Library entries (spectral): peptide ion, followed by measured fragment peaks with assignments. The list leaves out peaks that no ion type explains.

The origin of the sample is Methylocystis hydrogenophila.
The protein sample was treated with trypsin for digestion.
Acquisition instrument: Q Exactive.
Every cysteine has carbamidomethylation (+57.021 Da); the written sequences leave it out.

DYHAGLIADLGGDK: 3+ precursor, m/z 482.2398
110.07 28 immonium H
129.10 30 y1-H2O
130.09 15 y1-NH3
136.08 8 immonium Y
147.11 26 y1
157.13 7 IA-CO internal
159.08 6 AD-CO internal
185.13 5 IA internal
187.07 10 AD internal
201.12 16 DL-CO internal
229.12 5 DL internal
244.13 5 y2-H2O
245.14 5 y5^2
251.10 5 a2
262.14 18 y2
266.12 5 HAG internal
300.16 4 IAD internal
319.16 18 y3
343.16 7 DLGG internal
376.18 86 y4
379.21 4 HAGL internal
398.14 6 b3-H2O
416.16 27 b3
487.19 14 b4
489.27 59 y5
544.21 59 b5
586.28 4 y6-H2O
604.29 60 y6
629.30 33 a6
657.30 100 b6
675.33 79 y7
770.38 20 b7
788.41 5 y8
841.42 5 b8
956.45 14 b9
Assignment confidence: 0.99

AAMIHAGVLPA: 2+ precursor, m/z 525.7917
86.10 22 immonium L/I
104.05 3 immonium M
110.07 4 immonium H
115.09 2 a2
129.10 8 GV-CO internal
157.10 1 GV internal
187.11 100 y2
209.10 2 HA internal
211.14 1 LP internal
274.12 2 b3
300.19 3 y3
365.19 3 HAGV internal
595.30 7 b6
652.32 10 b7
723.40 7 a8
751.39 26 b8
836.48 2 a9
864.48 13 b9
Assignment confidence: 0.99

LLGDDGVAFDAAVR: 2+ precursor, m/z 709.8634
120.08 53 immonium F
143.12 3 LG-CO internal
171.11 9 LG internal
175.12 38 y1
199.18 94 a2
227.18 41 b2
272.12 6 DGV internal
284.20 8 b3
286.14 9 LGD internal
345.23 6 y3
399.23 6 b4
401.17 8 LGDD internal
416.26 29 y4
496.24 6 b5-H2O
531.29 16 y5
678.36 26 y6
749.39 89 y7
848.46 14 y8
905.48 34 y9
1020.51 25 y10
1135.55 10 y11
1192.56 100 y12
Assignment confidence: 0.99

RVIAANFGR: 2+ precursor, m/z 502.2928
72.08 48 immonium V
86.10 82 immonium L/I
112.09 16 immonium R-NH3
120.08 23 immonium F
157.11 19 y1-H2O
158.09 16 y1-NH3
175.12 45 y1
215.11 11 y2-NH3
362.18 4 y3-NH3
493.78 100 prec-NH3^2
511.34 7 b5
608.35 4 b6-NH3
625.38 18 b6
635.33 12 y6
748.41 20 y7
829.48 14 b8
830.46 4 y8-NH3
847.48 22 y8
Assignment confidence: 0.99

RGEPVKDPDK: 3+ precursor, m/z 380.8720
84.05 4 immonium E-H2O
84.08 93 immonium K-NH3
88.04 4 immonium D
102.06 5 immonium E
129.10 100 y1-H2O
130.09 37 y1-NH3
147.11 48 y1
185.09 6 DP-CO internal
213.09 7 DP internal
214.13 4 b2
244.13 7 y2-H2O
262.14 20 y2
315.18 15 a3
341.18 6 y3-H2O
343.17 71 b3
359.19 73 y3
375.20 5 prec-NH3^3
382.71 21 b7-H2O^2
391.71 82 b7^2
440.23 32 b4
456.21 6 y4-H2O
497.75 14 b9^2
498.25 14 b9^2 M+1
511.30 29 a5
539.29 42 b5
602.32 14 y5
782.42 12 b7
Assignment confidence: 0.99